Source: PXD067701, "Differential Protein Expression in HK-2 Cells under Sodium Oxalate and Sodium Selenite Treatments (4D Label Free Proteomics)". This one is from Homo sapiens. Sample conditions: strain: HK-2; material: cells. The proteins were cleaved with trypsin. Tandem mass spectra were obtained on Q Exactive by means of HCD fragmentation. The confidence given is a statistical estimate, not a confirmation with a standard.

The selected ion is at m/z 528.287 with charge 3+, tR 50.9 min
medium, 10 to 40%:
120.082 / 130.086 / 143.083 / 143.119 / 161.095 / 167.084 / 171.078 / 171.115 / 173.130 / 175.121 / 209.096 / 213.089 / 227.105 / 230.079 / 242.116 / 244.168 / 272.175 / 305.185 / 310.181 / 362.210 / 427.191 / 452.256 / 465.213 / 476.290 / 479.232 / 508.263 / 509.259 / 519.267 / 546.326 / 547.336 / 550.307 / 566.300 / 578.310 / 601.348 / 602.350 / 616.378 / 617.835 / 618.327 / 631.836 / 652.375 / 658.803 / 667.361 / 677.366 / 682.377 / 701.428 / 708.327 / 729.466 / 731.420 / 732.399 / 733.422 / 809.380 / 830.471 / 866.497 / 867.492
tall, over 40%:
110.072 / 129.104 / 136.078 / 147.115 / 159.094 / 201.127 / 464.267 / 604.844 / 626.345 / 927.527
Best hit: ISMPDVDLHVK(carb)GTK 0.40 or anything else 0.60
Precursor neutral mass: 1581.839 Da
Annotation: 147.115: y1, 305.185: y3, 476.290: y4, 626.345: y11²⁺, 129.104: y1-H2O, 130.086: y1-NH3, 617.835: y11-NH3²⁺, 173.130: a2, 110.072: H immonium